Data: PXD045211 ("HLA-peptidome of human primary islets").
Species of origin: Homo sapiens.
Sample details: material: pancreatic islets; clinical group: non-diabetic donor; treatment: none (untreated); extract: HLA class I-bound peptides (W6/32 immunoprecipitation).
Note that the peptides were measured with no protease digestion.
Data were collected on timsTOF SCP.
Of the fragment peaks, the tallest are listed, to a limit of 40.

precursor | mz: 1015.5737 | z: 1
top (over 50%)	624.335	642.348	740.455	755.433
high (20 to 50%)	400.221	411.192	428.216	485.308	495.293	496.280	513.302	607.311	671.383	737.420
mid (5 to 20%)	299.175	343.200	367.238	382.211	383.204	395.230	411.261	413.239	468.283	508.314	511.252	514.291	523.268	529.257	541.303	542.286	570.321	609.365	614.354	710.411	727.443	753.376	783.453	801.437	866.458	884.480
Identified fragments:
| m/z | ion |
|---|---|
| 801.44 | y7 |
| 343.20 | b3 +TLQ |
| 400.22 | b4 +G |
| 513.30 | b5 +L |
| 642.35 | b6 +E |
| 755.43 | b7 +I |
| 884.48 | b8 +E |
| 382.21 | b4-H2O |
| 495.29 | b5-H2O |
| 496.28 | b5-NH3 |
| 624.34 | b6-H2O |
| 737.42 | b7-H2O |
| 866.46 | b8-H2O |
| 485.31 | a5 |
| 614.35 | a6 |
| 727.44 | a7 |
| 299.18 | internal-LQG |
| 413.24 | internal-GLEI |
| 428.22 | internal-QGLE |
Peptide matches:
1. TLQGLEIEL	almost certain
Mods: none | Elemental formula: C45H78N10O16 | Calculated monoisotopic mass: 1014.5597 Da | Bond coverage: 7 of 8 | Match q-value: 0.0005 | Residues whose order the peaks leave open: T1-L2